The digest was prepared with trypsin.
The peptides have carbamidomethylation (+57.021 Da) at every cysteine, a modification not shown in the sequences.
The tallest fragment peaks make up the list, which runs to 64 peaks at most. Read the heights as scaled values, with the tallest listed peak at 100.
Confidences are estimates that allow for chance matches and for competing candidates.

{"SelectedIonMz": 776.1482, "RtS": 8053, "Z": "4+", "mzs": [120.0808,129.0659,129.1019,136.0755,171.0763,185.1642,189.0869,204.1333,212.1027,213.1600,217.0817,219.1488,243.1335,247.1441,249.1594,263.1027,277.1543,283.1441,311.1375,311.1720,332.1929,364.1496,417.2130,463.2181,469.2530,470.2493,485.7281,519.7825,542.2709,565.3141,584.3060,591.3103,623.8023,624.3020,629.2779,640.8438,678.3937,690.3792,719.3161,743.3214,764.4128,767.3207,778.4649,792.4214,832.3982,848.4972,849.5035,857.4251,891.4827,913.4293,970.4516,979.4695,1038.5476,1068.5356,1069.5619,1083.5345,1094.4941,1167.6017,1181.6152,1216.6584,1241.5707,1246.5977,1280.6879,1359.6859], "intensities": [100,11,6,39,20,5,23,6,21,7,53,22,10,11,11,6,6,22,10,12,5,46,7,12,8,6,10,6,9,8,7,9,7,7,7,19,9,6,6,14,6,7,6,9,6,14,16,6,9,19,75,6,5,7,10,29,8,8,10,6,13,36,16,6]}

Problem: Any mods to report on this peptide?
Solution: No, none to report.

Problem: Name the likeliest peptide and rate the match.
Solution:
1. TDFVLEFPRPVMPNVIYIGGINCHQGK, probability 0.99

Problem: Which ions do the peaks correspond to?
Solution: 120.08 = imm F; 129.10 = y1-H2O; 136.08 = imm Y; 185.16 = int(VL-CO); 189.09 = a2; 204.13 = y2; 212.10 = int(PN); 213.16 = int(VL); 217.08 = b2; 219.15 = int(FV-CO); 243.13 = int(LE); 247.14 = int(FV); 249.16 = int(IY-CO); 263.10 = int(DF); 277.15 = int(IY); 311.17 = int(PNV); 332.19 = y3; 364.15 = b3; 463.22 = b4; 469.25 = y4; 485.73 = y9++; 542.27 = y10++; 623.80 = y11++; 624.30 = y11++ isotope; 629.28 = y5; 743.32 = y6; 913.43 = y8; 970.45 = y9; 1068.54 = y19-NH3++; 1083.53 = y10; 1246.60 = y11; 1359.69 = y12

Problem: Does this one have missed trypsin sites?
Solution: Zero missed sites.

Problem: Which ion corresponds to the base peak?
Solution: The peak at m/z 120.0808 is assigned to imm F, which represents the immonium ion of phenylalanine.

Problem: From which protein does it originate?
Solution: UDP-glucuronosyltransferase 1A7 (Ugt1a7, Q6ZQM8), residues 256 to 282.

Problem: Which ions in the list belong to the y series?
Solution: y2, y3, y4, y5, y6, y8, y9, y10, y11 and y12.